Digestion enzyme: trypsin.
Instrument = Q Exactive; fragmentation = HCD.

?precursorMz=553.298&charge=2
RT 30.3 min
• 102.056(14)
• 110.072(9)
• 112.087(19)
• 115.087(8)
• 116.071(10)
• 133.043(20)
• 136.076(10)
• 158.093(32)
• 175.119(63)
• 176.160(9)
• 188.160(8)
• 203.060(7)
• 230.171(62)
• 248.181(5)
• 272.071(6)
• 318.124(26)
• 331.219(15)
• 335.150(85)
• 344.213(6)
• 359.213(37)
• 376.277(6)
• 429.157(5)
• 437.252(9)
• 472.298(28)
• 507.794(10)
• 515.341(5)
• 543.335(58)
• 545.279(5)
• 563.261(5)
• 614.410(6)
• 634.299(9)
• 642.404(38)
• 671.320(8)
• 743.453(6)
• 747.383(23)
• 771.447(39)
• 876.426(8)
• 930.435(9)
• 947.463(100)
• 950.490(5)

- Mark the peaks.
  imm E	102.06
imm R-NH3	112.09
imm C(cam)	133.04
y1-NH3	158.09
y1	175.12
whole tag	230.17
y2-NH3	318.12
a1	331.22
y2	335.15
b1	359.21
b2	472.30
a3	515.34
b3	543.34
y4	563.26
a4	614.41
y5	634.30
b4	642.40
a5	743.45
y6	747.38
b5	771.45

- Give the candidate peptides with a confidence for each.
  (+229.16)-ELAVEC(+57.02)R
How sure: 0.99
Other contenders: nothing close

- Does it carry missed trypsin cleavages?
  It has none.

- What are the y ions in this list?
  y1, y2, y4, y5 and y6.